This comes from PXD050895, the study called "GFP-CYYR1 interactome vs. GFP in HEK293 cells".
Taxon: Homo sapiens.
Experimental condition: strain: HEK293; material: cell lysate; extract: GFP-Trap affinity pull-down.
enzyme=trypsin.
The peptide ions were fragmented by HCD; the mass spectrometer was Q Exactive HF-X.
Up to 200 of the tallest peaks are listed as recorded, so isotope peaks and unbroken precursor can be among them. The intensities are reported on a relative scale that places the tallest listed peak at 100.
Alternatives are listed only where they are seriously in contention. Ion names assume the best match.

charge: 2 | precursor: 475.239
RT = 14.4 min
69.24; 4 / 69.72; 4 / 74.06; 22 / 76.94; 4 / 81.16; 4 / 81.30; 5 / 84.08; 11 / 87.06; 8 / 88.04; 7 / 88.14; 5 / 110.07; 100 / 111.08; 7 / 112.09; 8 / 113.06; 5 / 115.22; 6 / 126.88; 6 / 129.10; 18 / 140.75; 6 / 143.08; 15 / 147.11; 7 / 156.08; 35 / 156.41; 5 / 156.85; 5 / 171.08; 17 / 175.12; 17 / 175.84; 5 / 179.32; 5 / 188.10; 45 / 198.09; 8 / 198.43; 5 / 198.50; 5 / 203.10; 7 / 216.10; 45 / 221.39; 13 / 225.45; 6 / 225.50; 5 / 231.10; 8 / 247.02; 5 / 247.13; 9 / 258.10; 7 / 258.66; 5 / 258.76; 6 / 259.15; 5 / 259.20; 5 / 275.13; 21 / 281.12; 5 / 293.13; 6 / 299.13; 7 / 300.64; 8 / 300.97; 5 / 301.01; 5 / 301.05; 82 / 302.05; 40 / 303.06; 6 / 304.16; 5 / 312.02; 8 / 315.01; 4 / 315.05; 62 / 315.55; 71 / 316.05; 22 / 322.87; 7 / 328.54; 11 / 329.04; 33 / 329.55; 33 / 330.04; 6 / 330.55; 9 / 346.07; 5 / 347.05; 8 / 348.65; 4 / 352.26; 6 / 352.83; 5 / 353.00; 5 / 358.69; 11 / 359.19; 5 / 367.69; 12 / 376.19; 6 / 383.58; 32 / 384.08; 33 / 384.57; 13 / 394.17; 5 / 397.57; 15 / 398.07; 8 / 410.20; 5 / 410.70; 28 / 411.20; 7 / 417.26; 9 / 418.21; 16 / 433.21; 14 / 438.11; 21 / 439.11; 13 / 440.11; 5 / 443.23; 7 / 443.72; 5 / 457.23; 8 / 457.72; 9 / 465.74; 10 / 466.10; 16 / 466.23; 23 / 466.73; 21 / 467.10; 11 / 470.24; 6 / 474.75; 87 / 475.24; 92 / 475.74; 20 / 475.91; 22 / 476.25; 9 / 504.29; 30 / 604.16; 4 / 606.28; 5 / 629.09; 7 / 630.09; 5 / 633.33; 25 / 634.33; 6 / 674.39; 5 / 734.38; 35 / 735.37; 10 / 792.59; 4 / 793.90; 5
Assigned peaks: y1 at 147.11, y4 at 417.26, y5 at 504.29, y6 at 633.33, y7 at 734.38, y7++ at 367.69, y8++ at 418.21, b2 at 216.10, y1-H2O at 129.10, y7-H2O++ at 358.69, b2-H2O at 198.09, b3-H2O at 299.13, a1 at 87.06, a2 at 188.10, p-H2O++ at 466.23, p-NH3++ at 466.73, imm(T) at 74.06, imm(K-NH3) at 84.08, imm(R-NH3) at 112.09, y7-H2O++ isotope at 359.19, y6 isotope at 634.33
Potential peptides:
#1 NTTESGGRK, probability 99%
Mods: none; Calculated mass: 948.4625 Da; Matched intensity: 21%; From protein: Cysteine-rich PDZ-binding protein (CRIPT, Q9P021); Taxon: Homo sapiens; Observed mass: 948.463 Da; Stretches of unproven order: G6-R8